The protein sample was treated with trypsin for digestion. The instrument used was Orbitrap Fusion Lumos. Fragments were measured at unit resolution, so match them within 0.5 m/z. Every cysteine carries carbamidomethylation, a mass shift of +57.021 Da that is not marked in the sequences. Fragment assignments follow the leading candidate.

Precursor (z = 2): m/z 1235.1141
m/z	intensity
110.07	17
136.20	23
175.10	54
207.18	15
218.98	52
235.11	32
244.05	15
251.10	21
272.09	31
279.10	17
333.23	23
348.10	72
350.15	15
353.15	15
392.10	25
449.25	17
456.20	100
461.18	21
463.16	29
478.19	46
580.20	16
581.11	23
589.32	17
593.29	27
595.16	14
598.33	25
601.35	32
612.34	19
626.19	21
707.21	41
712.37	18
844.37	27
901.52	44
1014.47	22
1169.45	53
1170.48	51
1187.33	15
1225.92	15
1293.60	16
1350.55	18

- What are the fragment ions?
  175.10: y1; 456.20: y4; 593.29: y5; 844.37: y7; 901.52: y8; 1014.47: y9; 235.11: b2; 348.10: b3; 463.16: b4; 626.19: b5; 207.18: a2; 598.33: a5; 707.21: b6-H2O or y6; 1225.92: prec-H2O++; 110.07: imm(H)

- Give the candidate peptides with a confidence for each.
  AYIDYVGSWGPM[Oxidation]VLGHNHPAIR (0.99)

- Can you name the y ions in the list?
  y1, y4, y5, y7, y8 and y9.

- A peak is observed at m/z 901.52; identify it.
  m/z: 901.52 | Ion: y8 | Description: the last 8 residues (GHNHPAIR), charge 1+

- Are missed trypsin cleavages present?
  Missed sites: 0.

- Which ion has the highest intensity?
  The signal at m/z 456.20 corresponds to y4, namely the last 4 residues (PAIR), charge 1+.